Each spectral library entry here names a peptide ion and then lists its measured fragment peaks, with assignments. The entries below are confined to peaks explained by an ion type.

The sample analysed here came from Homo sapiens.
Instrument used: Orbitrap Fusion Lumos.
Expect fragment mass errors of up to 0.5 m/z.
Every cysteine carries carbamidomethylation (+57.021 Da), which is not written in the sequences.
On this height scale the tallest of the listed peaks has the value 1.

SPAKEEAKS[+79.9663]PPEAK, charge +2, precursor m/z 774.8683
129.1   0.36 (y1-H2O+)
238.1   0.11 (b3-H2O+)
541.3   0.40 (y5+)
542.4   0.11 (y5+ 13C)
610.4   0.20 (y6-H3PO4+)
708.3   0.19 (y6+)
713.3   0.18 (b7+)
725.7   1.00 (precursor-H3PO4++)
766.2   0.28 (precursor-H2O++)
841.4   0.12 (b8+)
Estimated confidence: high
Alternatives: S[+79.9663]PAKEEAKSPPEAK, very low